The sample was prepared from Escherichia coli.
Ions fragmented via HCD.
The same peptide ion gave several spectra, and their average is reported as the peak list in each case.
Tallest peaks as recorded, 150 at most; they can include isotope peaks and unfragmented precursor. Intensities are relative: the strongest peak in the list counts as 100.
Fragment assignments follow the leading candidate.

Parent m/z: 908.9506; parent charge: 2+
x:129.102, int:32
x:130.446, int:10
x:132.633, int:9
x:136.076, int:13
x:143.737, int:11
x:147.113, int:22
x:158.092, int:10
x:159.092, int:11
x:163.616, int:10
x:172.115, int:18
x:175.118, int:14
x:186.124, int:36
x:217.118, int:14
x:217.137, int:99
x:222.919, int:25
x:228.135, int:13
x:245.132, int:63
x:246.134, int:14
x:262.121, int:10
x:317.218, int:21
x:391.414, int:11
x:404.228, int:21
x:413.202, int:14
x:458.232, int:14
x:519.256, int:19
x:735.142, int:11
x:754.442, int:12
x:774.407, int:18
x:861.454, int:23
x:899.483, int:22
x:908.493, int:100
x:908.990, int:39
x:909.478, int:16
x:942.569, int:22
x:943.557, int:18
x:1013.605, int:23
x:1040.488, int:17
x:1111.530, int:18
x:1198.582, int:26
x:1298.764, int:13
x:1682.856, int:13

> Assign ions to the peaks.
y1-H2O: 129.102
immonium Y: 136.076
y1: 147.113
immonium W: 159.092
a2: 217.137
int(IGG): 228.135
b2: 245.132
b2 iso1: 246.134
int(GGF): 262.121
y3: 404.228
y4: 519.256
y7: 774.407
y8: 861.454
y9: 1040.488
y10: 1111.530
y11: 1198.582

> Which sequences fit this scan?
MIIGGFSAY[Oxidation]SGVVDWAK - 0.99

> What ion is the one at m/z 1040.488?
m/z 1040.488 is due to y9, that is, the last 9 residues (YSGVVDWAK), charge 1+.